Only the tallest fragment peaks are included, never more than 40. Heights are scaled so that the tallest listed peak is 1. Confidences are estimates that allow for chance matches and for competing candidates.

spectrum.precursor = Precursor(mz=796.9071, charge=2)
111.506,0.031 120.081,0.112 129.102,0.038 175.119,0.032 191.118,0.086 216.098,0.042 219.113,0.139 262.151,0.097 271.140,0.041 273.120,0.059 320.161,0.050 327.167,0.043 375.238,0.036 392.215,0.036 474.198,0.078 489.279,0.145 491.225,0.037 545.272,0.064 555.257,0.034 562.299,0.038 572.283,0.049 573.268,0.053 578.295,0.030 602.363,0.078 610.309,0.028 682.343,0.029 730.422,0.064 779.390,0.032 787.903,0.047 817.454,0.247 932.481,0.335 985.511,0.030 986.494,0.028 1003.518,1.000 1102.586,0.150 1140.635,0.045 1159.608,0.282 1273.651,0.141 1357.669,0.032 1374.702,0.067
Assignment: FATNGVADSQINISR
Confidence: near certain, 99%
Modifications: none; Molecular formula: C67H109N21O24; Intensity explained: 89%; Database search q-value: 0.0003; Protein: TonB-dependent receptor plug (Celly_0667, F0RBA0); Position in protein: 476-490; Organism: Cellulophaga lytica; Neutral mass: 1591.800 Da; Specificity: one end was not made by the enzyme; Order not shown by the fragments: F1-A2
What each peak is:
- y1, 175.119
- y2, 262.151
- y3, 375.238
- y4, 489.279
- y5, 602.363
- y6, 730.422
- y7, 817.454
- y8, 932.481
- y9, 1003.518
- y10, 1102.586
- y11, 1159.608
- y12, 1273.651
- y13, 1374.702
- b2, 219.113
- b3, 320.161
- b5, 491.225
- y9-H2O, 985.511
- y9-NH3, 986.494
- y13-NH3, 1357.669
- b5-NH3, 474.198
- b6-H2O, 572.283
- b6-NH3, 573.268
- a2, 191.118
- precursor-H2O++, 787.903
- TN internal, 216.098
- NGV internal, 271.140
- TNG internal, 273.120
- Imm-F, 120.081

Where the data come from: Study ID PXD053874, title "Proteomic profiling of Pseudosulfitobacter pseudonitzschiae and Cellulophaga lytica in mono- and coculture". Species listed for the study: Cellulophaga lytica and Pseudosulfitobacter pseudonitzschiae. Digestion of the proteins employed trypsin. Spectra from Orbitrap Exploris 480, fragmentation method HCD.